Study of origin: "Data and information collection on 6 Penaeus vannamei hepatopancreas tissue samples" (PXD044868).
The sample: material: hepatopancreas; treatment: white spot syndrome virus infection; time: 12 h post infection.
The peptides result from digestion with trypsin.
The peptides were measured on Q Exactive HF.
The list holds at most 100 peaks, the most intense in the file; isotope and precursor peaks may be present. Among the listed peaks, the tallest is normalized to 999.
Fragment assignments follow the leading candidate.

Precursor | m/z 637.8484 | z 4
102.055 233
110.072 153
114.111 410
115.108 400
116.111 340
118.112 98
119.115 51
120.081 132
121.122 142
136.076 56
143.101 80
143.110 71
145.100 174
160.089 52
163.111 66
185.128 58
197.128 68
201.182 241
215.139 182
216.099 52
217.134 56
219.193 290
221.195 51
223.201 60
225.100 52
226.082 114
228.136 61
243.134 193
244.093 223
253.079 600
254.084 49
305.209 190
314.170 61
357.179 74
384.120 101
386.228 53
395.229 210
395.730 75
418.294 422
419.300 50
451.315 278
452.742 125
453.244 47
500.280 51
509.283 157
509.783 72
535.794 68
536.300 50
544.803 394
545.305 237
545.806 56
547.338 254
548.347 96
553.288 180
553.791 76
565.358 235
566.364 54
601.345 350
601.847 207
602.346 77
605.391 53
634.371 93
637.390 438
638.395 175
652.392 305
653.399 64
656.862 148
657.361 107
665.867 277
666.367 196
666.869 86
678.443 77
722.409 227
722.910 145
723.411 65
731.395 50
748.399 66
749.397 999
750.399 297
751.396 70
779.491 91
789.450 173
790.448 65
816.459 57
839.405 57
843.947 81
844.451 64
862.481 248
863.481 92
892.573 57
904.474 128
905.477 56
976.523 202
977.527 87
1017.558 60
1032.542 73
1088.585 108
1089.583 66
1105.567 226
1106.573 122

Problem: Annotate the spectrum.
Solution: {"102.06": "imm E", "110.07": "imm H", "114.11": "reporter ion", "115.11": "reporter ion", "116.11": "reporter ion", "118.11": "reporter ion", "119.12": "reporter ion", "121.12": "reporter ion", "185.13": "int IA", "215.14": "int EL-CO", "216.10": "int NE-CO", "225.10": "int HS", "226.08": "int NE-H2O", "228.14": "int IN", "243.13": "int EL", "244.09": "int NE", "305.21": "tag ion", "314.17": "int EIA", "357.18": "int INE", "386.23": "y4-H2O++", "395.23": "y4++", "395.73": "y4++ 13C", "418.29": "b1", "419.30": "b1 13C", "451.32": "y1", "452.74": "y5++", "453.24": "y5++ 13C", "500.28": "y6-H2O++", "509.28": "y6++", "509.78": "y6++ 13C", "535.79": "y7-H2O++", "536.30": "y7-H2O++ 13C", "544.80": "y7++", "545.31": "y7++ 13C", "545.81": "y7++ 13C2", "547.34": "b2", "548.35": "b2 13C", "565.36": "y2", "566.36": "y2 13C", "601.35": "y8++", "601.85": "y8++ 13C", "602.35": "y8++ 13C2", "634.37": "b3", "652.39": "y3", "653.40": "y3 13C", "656.86": "y9-H2O++", "657.36": "y9-H2O++ 13C", "665.87": "y9++", "666.37": "y9++ 13C", "666.87": "y9++ 13C2", "722.41": "y10++", "722.91": "y10++ 13C", "723.41": "y10++ 13C2", "749.40": "b4", "750.40": "b4 13C", "751.40": "b4 13C2", "789.45": "y4", "790.45": "y4 13C", "843.95": "y12++", "844.45": "y12++ 13C", "862.48": "b5", "863.48": "b5 13C", "904.47": "y5", "905.48": "y5 13C", "976.52": "b6", "977.53": "b6 13C", "1017.56": "y6", "1105.57": "b7", "1106.57": "b7 13C"}

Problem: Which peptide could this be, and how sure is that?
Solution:
1) (+304.21)-LESDINELEIALDHSNK(+304.21) | 0.99

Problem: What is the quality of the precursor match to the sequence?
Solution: Theory gives m/z 637.8483; the error is then +0.1 ppm.

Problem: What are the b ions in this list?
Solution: b1, b2, b3, b4, b5, b6 and b7.